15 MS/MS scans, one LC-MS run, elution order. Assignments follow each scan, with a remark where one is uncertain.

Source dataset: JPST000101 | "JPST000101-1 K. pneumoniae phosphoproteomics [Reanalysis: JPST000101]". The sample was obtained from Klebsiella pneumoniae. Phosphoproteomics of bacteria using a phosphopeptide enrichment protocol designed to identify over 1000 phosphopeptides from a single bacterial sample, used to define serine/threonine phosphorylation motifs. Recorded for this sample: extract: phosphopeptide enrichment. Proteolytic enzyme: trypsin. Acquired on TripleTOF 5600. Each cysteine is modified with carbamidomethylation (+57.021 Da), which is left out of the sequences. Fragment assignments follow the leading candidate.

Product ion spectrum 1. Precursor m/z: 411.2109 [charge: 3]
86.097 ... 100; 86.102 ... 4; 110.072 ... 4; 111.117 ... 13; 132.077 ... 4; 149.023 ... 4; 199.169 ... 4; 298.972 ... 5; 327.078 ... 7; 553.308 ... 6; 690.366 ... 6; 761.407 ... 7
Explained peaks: 553.31 -> y4, 690.37 -> y5, 761.41 -> y6, 86.10 -> Imm-L/I, 110.07 -> Imm-H
Potential peptides:
1. LDNQAHSYRK (90%)

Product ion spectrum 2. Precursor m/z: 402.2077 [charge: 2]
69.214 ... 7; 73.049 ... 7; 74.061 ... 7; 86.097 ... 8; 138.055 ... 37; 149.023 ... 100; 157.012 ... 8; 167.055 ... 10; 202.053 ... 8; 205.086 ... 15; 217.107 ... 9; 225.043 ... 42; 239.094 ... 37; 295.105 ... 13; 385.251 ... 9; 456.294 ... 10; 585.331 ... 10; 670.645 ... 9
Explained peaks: 385.25 -> y3, 456.29 -> y4, 585.33 -> y5, 86.10 -> Imm-L/I
Potential peptides:
1. AM[Oxidation]EAPLR (80%)

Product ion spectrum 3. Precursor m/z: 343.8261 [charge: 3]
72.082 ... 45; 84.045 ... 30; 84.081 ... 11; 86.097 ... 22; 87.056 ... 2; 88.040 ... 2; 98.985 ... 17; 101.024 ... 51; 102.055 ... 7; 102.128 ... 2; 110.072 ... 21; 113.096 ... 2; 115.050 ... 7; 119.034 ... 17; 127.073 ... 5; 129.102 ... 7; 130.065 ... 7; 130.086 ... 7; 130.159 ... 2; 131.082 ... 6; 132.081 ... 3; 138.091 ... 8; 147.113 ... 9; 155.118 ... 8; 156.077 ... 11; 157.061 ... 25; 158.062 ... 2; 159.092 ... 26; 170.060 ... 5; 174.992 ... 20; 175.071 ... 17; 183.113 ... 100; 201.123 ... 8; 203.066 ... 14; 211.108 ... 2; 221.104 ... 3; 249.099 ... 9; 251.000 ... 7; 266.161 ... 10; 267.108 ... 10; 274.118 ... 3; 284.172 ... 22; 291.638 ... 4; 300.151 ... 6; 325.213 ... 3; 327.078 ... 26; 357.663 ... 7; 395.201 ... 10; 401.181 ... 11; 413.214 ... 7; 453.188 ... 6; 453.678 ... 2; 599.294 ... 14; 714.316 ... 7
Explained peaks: 147.11 -> y1, 284.17 -> y2, 413.21 -> y3, 599.29 -> y4, 300.15 -> y4^2, 714.32 -> y5, 357.66 -> y5^2, 401.18 -> y6^2, 129.10 -> y1-18, 130.09 -> y1-17, 266.16 -> y2-18, 395.20 -> y3-18, 291.64 -> y4-17^2, 211.11 -> b2-18, 102.06 -> a1, 201.12 -> a2, 453.19 -> int(WEH), 72.08 -> Imm-V, 84.05 -> Imm-E-18, 84.08 -> Imm-K-17, 88.04 -> Imm-D, 110.07 -> Imm-H, 159.09 -> Imm-W
Potential peptides:
1. EVSDWEHK (99%)

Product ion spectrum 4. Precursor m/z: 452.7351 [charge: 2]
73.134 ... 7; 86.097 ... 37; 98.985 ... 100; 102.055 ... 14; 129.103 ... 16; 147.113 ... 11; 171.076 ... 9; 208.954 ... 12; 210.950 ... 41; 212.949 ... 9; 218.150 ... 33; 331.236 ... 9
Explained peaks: 147.11 -> y1, 331.24 -> y3, 129.10 -> y1-18, 86.10 -> Imm-L/I, 102.06 -> Imm-E
Potential peptides:
1. TEVEDAIK (25%)

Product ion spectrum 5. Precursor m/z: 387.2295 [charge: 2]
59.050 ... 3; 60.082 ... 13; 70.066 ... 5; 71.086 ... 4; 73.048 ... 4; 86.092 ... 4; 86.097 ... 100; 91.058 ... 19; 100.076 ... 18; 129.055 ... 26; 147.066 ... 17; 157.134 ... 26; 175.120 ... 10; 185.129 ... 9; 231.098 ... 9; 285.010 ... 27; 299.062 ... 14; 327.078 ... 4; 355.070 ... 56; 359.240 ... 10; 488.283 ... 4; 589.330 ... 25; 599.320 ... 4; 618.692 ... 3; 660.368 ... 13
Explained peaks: 175.12 -> y1, 359.24 -> y3, 488.28 -> y4, 589.33 -> y5, 660.37 -> y6, 185.13 -> b2, 157.13 -> a2, 231.10 -> int(TE), 86.10 -> Imm-L/I
Potential peptides:
1. LATELAR (90%)

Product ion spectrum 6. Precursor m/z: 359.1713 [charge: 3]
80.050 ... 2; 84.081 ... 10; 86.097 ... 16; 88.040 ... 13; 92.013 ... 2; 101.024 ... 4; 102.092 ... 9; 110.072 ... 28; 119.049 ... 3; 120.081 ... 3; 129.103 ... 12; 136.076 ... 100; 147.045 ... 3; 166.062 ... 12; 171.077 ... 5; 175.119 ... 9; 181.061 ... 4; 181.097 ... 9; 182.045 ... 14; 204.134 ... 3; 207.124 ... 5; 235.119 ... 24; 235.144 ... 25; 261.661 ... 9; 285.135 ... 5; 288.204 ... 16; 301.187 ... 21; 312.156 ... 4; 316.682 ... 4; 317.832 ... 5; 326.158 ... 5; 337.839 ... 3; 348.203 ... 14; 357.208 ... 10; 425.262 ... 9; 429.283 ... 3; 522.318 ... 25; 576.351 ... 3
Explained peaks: 175.12 -> y1, 288.20 -> y2, 425.26 -> y3, 522.32 -> y4, 261.66 -> y4^2, 88.04 -> a1, 337.84 -> precursor-64^3, 207.12 -> int(PH-28), 235.12 -> int(PH), 348.20 -> int(PHL), 86.10 -> Imm-L/I, 110.07 -> Imm-H, 136.08 -> Imm-Y
Potential peptides:
1. DM[Oxidation]YQPHLR (55%)

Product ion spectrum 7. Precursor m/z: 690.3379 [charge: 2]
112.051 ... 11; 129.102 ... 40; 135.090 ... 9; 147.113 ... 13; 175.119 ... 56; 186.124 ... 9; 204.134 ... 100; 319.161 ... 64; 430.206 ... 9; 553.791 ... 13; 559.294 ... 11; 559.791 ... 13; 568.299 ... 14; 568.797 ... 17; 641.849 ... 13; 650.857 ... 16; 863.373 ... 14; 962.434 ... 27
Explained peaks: 147.11 -> y1, 204.13 -> y2, 319.16 -> y3, 863.37 -> b7, 962.43 -> b8, 129.10 -> y1-18, 186.12 -> y2-18, 568.30 -> b11-98^2, 568.80 -> b11-98^2 iso1
Potential peptides:
1. NRSNT[Phospho]PIVVDGK (65%)
2. NRS[Phospho]NTPIVVDGK (20%)
The site of the modification is ambiguous.

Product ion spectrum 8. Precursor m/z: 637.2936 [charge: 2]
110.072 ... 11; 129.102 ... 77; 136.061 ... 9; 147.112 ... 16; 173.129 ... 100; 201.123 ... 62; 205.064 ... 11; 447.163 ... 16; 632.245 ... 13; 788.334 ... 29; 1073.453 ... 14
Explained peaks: 147.11 -> y1, 447.16 -> y3, 632.25 -> y5, 788.33 -> y7, 1073.45 -> y10, 201.12 -> b2, 129.10 -> y1-18, 173.13 -> a2
Potential peptides:
1. TVVADGVGQGY[Phospho]K (90%)

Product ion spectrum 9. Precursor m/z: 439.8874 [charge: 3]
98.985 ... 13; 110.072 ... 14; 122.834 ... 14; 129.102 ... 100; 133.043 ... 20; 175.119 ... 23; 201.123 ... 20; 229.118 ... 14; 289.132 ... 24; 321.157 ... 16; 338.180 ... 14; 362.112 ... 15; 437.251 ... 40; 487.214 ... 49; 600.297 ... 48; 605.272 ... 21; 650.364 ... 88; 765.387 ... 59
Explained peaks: 605.27 -> y5, 487.21 -> b4, 600.30 -> b5, 133.04 -> Imm-C(cam)
Potential peptides:
1. KNEDILSNCKP (90%)

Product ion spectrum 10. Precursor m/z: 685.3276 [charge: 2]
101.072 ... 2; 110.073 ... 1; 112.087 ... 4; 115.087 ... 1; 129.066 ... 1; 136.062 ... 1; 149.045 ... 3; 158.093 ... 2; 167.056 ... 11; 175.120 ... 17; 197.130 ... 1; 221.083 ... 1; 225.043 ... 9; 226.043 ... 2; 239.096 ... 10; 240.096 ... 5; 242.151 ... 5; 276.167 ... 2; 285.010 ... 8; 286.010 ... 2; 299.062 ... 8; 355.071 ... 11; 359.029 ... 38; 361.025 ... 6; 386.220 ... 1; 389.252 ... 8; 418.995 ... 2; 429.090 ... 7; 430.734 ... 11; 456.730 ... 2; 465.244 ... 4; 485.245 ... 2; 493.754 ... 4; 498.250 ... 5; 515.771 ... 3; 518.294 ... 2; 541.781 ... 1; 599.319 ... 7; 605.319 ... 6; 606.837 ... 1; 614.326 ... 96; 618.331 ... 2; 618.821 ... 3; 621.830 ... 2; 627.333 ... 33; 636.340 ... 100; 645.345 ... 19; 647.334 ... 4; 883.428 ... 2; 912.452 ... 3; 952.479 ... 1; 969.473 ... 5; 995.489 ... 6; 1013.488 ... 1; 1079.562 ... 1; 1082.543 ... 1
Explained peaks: 175.12 -> y1, 276.17 -> y2, 389.25 -> y3, 518.29 -> y4, 647.33 -> y5, 430.73 -> y7^2, 129.07 -> b2, 242.15 -> b3, 158.09 -> y1-17, 465.24 -> y8-98^2, 515.77 -> y9-98^2, 883.43 -> b9-98, 101.07 -> a2, 636.34 -> precursor-98^2, 112.09 -> Imm-R-17
Potential peptides:
1. GALTS[Phospho]GREELTR (95%)

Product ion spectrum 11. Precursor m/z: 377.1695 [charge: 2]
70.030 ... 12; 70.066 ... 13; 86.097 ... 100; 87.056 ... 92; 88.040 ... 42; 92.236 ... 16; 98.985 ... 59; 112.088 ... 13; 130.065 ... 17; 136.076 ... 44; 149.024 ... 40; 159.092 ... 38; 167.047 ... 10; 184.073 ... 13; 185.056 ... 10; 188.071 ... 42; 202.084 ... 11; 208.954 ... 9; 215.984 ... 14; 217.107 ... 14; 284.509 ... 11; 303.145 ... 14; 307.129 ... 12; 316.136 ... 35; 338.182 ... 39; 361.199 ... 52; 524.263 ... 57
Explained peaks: -
Potential peptides: unassigned

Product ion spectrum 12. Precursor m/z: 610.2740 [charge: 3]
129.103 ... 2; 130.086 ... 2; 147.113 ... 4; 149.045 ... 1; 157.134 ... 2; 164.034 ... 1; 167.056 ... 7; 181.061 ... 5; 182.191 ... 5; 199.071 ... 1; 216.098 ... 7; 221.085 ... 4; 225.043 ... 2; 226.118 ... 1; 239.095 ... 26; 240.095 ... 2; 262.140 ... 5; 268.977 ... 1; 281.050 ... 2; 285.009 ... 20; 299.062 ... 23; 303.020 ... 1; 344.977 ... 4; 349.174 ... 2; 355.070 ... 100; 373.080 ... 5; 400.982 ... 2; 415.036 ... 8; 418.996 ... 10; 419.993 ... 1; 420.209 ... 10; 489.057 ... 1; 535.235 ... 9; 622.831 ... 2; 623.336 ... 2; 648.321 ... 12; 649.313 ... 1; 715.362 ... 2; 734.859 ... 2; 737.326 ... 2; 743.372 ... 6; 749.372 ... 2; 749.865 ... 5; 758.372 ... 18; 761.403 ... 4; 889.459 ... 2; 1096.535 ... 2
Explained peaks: 147.11 -> y1, 262.14 -> y2, 349.17 -> y3, 420.21 -> y4, 535.24 -> y5, 648.32 -> y6, 761.40 -> y7, 889.46 -> y8, 622.83 -> y11^2, 216.10 -> b2, 129.10 -> y1-18, 130.09 -> y1-17, 758.37 -> y14-98^2, 199.07 -> b2-17, 623.34 -> y11^2 iso1
Potential peptides:
1. SQS[Phospho]SDRAQQILDASDK (50%)
2. SQSS[Phospho]DRAQQILDASDK (45%)
The site of the modification is ambiguous.

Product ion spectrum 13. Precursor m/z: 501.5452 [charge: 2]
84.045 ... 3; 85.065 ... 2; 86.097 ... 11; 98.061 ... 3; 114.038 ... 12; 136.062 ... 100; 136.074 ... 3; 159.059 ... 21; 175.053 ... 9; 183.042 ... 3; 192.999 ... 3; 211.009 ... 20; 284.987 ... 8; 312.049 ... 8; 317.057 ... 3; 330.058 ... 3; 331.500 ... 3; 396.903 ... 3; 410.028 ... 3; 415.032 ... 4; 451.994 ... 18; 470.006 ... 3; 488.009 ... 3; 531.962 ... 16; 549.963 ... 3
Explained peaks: -
Potential peptides: no confident match

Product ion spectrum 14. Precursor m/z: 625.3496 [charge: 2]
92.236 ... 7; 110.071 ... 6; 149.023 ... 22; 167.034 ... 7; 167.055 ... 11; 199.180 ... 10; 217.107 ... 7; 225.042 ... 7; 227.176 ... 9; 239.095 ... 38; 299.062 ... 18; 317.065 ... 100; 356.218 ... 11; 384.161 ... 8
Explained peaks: 384.16 -> y3, 227.18 -> b2, 356.22 -> b3, 199.18 -> a2, 110.07 -> Imm-H
Potential peptides:
1. LLEVINAINNH (90%)

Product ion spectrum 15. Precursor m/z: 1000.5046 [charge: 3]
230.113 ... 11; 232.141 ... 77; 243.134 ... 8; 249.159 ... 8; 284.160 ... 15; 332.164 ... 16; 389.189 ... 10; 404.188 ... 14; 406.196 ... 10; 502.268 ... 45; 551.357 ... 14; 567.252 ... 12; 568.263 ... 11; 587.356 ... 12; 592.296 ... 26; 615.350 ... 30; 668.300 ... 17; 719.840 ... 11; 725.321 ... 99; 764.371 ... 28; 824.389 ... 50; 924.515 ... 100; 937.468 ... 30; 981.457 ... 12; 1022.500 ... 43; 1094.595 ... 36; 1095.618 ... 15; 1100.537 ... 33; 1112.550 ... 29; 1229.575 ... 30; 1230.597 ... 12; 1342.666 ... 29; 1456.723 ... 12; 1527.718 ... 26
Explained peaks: -
Potential peptides: unassigned